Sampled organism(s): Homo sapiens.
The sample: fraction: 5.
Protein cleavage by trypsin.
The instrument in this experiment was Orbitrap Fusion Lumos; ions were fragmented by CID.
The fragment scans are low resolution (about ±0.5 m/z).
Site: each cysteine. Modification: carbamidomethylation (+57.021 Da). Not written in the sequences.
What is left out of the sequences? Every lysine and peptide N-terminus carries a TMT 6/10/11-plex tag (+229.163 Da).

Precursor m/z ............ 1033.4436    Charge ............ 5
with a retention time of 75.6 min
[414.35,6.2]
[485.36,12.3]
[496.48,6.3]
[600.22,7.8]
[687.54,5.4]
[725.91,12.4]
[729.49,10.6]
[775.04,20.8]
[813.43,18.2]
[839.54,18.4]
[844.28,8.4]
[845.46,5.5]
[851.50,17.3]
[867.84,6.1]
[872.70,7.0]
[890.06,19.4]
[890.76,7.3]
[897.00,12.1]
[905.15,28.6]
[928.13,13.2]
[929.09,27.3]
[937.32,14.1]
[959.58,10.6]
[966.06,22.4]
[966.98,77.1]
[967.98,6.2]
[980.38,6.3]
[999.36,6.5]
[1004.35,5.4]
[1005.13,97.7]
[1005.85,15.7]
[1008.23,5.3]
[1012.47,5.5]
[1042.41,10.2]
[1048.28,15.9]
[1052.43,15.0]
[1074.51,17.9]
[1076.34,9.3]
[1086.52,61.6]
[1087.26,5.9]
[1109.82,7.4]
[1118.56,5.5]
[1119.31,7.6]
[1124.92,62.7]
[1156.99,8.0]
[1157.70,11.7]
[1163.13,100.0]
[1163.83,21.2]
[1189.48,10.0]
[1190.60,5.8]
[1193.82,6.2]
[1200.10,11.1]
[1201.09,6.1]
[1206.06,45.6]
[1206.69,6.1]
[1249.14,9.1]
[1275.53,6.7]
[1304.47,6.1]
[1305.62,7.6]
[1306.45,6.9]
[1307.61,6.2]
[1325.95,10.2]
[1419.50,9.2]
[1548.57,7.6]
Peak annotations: y20+++ = 1005.13, y21+++ +E = 1048.28, y22+++ +D = 1086.52, y24+++ +DD = 1163.13, y25+++ +E = 1206.06, y28+++ +DDE = 1325.95, b2 +LA = 414.35, b3 +A = 485.36, b4 +D = 600.22, b5 +E = 729.49, b7 +DD = 959.58, b8 +D = 1074.51, b9 +D = 1189.48, b10 +D = 1304.47, b11 +D = 1419.50, b12 +E = 1548.57, b13++ +E = 839.54, b14++ +D = 897.00, b17++ +DDE = 1076.34, b6 or y9++ = 844.28, b18-H2O++ or y23+++ = 1124.92, b20++ or y26+++ = 1249.14, b9 13C = 1190.60
What it could be:
1) LAADEDDDDDDEEDDDEDDDDDDFDDEEAEEKAPVKK (0.99)
Mods: only the fixed ones | Calculated monoisotopic mass: 5162.1950 Da | Precursor error: -2.6 ppm | Order not shown by the fragments: L1-A2, D18-K37